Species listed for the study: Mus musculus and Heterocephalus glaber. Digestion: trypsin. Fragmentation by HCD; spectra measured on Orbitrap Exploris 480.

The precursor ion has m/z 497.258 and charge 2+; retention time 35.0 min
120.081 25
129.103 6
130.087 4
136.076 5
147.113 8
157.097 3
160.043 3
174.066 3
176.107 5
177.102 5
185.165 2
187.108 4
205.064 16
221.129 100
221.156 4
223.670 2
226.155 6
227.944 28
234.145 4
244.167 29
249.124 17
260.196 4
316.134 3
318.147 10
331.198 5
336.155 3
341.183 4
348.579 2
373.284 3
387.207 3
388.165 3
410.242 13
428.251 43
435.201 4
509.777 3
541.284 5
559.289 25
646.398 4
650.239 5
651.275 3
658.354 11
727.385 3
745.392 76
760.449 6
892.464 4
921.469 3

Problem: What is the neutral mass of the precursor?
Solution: 992.501 Da, found by subtracting 1.00728 from the m/z and multiplying the difference by 2.

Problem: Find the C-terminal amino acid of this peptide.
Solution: Residue: lysine (K).

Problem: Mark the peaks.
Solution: [(147.113, "y1"), (244.167, "y2"), (331.198, "y3"), (428.251, "y4"), (559.289, "y5"), (658.354, "y6"), (745.392, "y7"), (892.464, "y8"), (249.124, "b2"), (336.155, "b3"), (129.103, "y1-H2O"), (130.087, "y1-NH3"), (226.155, "y2-H2O"), (410.242, "y4-H2O"), (541.284, "y5-H2O"), (727.385, "y7-H2O"), (318.147, "b3-H2O"), (221.129, "a2"), (187.108, "internal SV"), (316.134, "internal MPS"), (120.081, "immonium F")]

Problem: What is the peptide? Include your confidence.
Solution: TFSVMPSPK
Reliability: confident, 99%
Competing matches: none close